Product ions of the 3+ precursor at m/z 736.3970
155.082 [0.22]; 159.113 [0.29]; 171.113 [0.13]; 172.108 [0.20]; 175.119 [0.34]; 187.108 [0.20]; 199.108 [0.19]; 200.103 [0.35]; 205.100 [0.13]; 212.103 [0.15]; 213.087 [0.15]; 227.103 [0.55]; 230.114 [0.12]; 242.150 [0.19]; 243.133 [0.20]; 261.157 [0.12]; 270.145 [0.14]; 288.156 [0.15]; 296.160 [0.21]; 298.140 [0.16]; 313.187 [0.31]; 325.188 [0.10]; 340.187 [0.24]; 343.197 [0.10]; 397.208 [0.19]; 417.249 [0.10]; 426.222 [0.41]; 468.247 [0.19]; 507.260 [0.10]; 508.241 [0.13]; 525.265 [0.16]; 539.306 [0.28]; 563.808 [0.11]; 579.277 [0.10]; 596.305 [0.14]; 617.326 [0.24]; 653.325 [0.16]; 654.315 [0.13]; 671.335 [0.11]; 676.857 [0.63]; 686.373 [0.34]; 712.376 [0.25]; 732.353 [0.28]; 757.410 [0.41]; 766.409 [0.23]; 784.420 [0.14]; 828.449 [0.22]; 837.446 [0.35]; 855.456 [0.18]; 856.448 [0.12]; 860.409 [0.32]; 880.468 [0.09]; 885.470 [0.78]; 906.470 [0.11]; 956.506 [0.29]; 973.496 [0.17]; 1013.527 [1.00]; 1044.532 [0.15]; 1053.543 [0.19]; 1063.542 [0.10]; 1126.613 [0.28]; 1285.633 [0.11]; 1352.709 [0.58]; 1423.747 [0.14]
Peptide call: QALETAGIAPELGAGAAFLGGHR
Reliability: 0.90
Mods: none
Molecular formula: C97H155N29O30
Theoretical neutral mass: 2206.1495 Da
Share of listed intensity explained: 76%
Taxon: Myxococcus xanthus
Ion assignments: internal-GI (171.113); a2 (172.108); y1 (175.119); internal-PE-CO (199.108); b2 (200.103); y4-NH3²⁺ (205.100); internal-TAG-H2O (212.103); internal-PE (227.103); internal-TAG (230.114); internal-AGI (242.150); internal-LE (243.133); b3-NH3 (296.160); internal-APE (298.140); b3 (313.187); internal-PEL (340.187); internal-TAGI (343.197); internal-PELG (397.208); y4 (426.222); internal-PELGA (468.247); b5-H2O (525.265); y5 (539.306); y12²⁺ (563.808); b6-H2O (596.305); b7-H2O (653.325); b7-NH3 (654.315); b7 (671.335); y14²⁺ (676.857); y6 (686.373); y15²⁺ (712.376); y7 (757.410); b8-H2O (766.409); b8 (784.420); y8 (828.449); b9-H2O (837.446); b9 (855.456); y9 (885.470); y10 (956.506); y11 (1013.527); b11-H2O (1063.542); y12 (1126.613); y14 (1352.709); y15 (1423.747)

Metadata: The sample under study is from Myxococcus xanthus DK 1622. The sample: strain: DK1622 derivative. Proteins were proteolysed with trypsin. Instrument for these spectra: Q Exactive.